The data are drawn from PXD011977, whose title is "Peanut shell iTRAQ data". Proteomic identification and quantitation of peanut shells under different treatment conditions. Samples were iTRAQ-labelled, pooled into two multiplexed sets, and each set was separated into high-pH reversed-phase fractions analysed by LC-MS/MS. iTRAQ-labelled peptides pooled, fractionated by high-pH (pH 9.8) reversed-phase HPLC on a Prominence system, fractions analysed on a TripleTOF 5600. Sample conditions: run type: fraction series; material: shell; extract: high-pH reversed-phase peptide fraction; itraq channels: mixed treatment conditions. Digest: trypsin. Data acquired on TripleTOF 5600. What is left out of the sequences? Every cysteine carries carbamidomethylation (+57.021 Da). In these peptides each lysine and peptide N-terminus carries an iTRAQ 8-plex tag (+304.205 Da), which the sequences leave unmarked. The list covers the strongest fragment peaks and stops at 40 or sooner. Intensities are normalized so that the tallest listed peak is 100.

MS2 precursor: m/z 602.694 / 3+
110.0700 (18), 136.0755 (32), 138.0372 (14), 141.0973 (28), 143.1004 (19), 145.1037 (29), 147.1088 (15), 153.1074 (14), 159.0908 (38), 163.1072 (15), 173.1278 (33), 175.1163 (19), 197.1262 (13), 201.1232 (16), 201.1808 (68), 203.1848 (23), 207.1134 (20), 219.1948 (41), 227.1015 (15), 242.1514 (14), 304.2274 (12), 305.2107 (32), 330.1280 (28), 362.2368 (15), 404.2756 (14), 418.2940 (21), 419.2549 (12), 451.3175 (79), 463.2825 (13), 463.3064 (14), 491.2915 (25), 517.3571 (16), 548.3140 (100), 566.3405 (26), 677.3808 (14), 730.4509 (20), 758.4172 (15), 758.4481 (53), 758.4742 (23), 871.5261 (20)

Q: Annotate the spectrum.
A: 451.3175: y1, 566.3405: y2, 491.2915: b1, 548.3140: b2, 758.4481: b4, 871.5261: b5, 677.3808: y3-NH3, 730.4509: a4, 159.0908: imm W, 305.2107: whole tag

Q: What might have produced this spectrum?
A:
1. WGPLLQLQDK (0.99)

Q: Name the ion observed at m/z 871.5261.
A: What appears at m/z 871.5261 is b5, namely the first 5 residues (WGPLL), charge 1+.

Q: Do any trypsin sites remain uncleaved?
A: None were missed.

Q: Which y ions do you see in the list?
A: y1 and y2.